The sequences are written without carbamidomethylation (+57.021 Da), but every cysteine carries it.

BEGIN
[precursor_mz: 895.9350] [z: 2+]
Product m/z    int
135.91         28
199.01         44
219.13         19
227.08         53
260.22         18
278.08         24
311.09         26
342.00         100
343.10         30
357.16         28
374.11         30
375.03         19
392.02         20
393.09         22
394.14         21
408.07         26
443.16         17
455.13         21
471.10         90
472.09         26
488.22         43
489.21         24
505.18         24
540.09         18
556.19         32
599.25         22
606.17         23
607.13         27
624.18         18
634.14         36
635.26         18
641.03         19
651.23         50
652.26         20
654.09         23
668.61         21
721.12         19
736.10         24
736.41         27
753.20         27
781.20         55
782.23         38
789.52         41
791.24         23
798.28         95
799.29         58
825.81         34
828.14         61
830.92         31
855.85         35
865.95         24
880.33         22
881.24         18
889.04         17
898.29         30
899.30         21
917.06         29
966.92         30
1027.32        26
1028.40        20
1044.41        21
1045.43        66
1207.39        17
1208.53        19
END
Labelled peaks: y2 +LK at 260.22; y3 +N at 374.11; y4 +N at 488.22; y5 +Y at 651.23; y6 +F at 798.28; y8 +FV at 1044.41; y9 +Y at 1207.39; b4 at 455.13; y3-NH3 at 357.16; y7-NH3 at 880.33; a5 at 556.19; imm. Y at 135.91; y5 13C at 652.26; y6 13C at 799.29
Best hit: IPEDEYFVFYNNLK
Confidence in the match: very strong, 99%
Precursor error: -0.5 ppm
Matched intensity: 24%
Backbone bonds with an ion: 8 of 13
Protein: Stress protein (Tery_5063, Q10UV7)
Residues: 55-68
Taxon: Trichodesmium erythraeum
Observed mass: 1789.855 Da
Residues whose order the peaks leave open: I1-D4, F7-V8, L13-K14

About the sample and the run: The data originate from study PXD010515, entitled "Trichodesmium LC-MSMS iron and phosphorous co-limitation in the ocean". Sample source (organism): Trichodesmium erythraeum IMS101. Recorded for this sample: strain: IMS101. Proteolytic enzyme: trypsin. The instrument was Orbitrap Fusion. Fragment tolerance: 0.5 m/z.